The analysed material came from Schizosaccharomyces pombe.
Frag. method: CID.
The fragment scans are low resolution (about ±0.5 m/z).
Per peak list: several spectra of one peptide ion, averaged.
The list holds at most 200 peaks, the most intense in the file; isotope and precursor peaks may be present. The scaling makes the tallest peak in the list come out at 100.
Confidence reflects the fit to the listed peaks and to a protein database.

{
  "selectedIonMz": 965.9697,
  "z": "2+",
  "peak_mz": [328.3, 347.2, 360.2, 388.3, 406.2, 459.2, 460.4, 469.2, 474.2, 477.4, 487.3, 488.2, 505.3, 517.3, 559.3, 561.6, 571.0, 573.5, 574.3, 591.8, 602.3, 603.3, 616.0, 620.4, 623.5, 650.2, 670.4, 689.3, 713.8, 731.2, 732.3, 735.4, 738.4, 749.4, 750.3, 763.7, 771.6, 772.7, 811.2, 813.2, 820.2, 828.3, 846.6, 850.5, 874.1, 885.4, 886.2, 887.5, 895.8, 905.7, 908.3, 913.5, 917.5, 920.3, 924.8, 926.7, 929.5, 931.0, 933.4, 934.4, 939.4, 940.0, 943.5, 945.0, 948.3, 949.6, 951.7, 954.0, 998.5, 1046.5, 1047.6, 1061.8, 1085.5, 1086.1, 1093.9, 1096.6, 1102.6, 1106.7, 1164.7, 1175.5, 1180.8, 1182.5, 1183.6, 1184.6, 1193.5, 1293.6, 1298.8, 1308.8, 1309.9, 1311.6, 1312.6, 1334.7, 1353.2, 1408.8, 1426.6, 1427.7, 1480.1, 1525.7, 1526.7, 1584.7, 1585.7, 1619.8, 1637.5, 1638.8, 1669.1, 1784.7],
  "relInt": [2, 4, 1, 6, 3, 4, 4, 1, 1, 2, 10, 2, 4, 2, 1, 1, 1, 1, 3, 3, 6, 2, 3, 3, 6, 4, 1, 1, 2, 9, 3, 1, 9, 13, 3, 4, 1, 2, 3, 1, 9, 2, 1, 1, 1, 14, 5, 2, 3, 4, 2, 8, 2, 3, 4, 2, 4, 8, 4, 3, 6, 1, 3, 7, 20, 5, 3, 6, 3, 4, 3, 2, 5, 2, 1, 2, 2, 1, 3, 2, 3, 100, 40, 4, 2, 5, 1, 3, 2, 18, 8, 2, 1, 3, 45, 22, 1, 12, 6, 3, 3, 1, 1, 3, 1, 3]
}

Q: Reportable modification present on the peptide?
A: No reportable modification.

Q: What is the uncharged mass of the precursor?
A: The expression (m/z − 1.00728) × 2 evaluates to 1929.925 Da.

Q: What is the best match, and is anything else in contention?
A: EYLVDEPSLFDYLAEK
Match confidence: 0.99

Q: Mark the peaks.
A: 347.2 [y3] | 460.4 [y4] | 623.5 [y5] | 738.4 [y6] | 885.4 [y7] | 998.5 [y8] | 1085.5 [y9] | 1182.5 [y10] | 591.8 [y10++] | 1311.6 [y11] | 1426.6 [y12] | 713.8 [y12++] | 1525.7 [y13] | 1638.8 [y14] | 820.2 [y14++] | 406.2 [b3] | 505.3 [b4] | 620.4 [b5] | 749.4 [b6] | 933.4 [b8] | 1046.5 [b9] | 1193.5 [b10] | 1584.7 [b13] | 1164.7 [y10-H2O] | 1293.6 [y11-H2O] | 388.3 [b3-H2O] | 487.3 [b4-H2O] | 602.3 [b5-H2O] | 731.2 [b6-H2O] | 828.3 [b7-H2O] | 1175.5 [b10-H2O] | 488.2 [b4-H2O isotope] | 603.3 [b5-H2O isotope] | 732.3 [b6-H2O isotope] | 750.3 [b6 isotope] | 1183.6 [y10 isotope] | 1312.6 [y11 isotope] | 1427.7 [y12 isotope] | 1526.7 [y13 isotope] | 1585.7 [b13 isotope]

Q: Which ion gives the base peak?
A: m/z 1182.5 = y10; the last 10 residues (PSLFDYLAEK), charge 1+.

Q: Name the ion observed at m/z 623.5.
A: m/z: 623.5 | Ion: y5 | Description: the last 5 residues (YLAEK), charge 1+

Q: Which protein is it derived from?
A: Cytoplasmic 60S subunit biogenesis factor SPCC550.15c (SPCC550.15c, O59811), residues 239 to 254.